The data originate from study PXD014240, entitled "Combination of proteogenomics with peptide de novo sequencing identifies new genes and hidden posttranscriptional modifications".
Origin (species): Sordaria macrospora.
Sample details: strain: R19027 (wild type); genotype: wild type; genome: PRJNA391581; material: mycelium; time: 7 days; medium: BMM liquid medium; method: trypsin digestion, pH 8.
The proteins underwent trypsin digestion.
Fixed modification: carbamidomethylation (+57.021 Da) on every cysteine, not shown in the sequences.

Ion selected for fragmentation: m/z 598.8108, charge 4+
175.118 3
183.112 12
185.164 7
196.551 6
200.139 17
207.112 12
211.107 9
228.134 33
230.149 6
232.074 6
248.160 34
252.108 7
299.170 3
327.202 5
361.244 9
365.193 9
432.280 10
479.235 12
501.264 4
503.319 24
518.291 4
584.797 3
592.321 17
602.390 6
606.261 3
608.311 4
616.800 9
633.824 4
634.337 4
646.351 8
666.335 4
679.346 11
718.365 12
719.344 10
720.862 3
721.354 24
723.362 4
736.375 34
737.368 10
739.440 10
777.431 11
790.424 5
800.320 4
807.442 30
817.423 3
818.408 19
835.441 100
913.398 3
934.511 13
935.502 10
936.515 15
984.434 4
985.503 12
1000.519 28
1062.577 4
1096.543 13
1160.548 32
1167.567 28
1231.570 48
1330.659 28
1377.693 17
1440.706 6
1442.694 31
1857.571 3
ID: INHNLSGVVQVACGGM[+15.9949]HVAALTK
Conf.: very high
Molecular formula: C101H170N32O31S2
Theoretical neutral mass: 2391.2151 Da
Explained intensity: 71%
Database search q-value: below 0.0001
Protein's organism: Sordaria macrospora
Observed mass: 2391.214 Da
Residues whose order the peaks leave open: I1-N2, G14-M16, T22-K23
Identified fragments: 200.139 -> a2; 211.107 -> b2-NH3; 228.134 -> b2; 230.149 -> y2-H2O; 232.074 -> int AC; 248.160 -> y2; 252.108 -> int NH; 299.170 -> int QVA; 327.202 -> int VVQ; 361.244 -> y3; 365.193 -> b3; 432.280 -> y4; 479.235 -> b4; 503.319 -> y5; 592.321 -> b5; 602.390 -> y6; 679.346 -> b6; 718.365 -> b7-H2O; 719.344 -> b7-NH3; 720.862 -> y14-H2O(2+); 721.354 -> y14-NH3(2+); 736.375 -> b7; 739.440 -> y7; 807.442 -> a8; 817.423 -> b8-H2O; 818.408 -> b8-NH3; 835.441 -> b8; 934.511 -> b9; 1000.519 -> y10; 1062.577 -> b10; 1160.548 -> y11; 1231.570 -> y12; 1330.659 -> y13; 1440.706 -> y14-H2O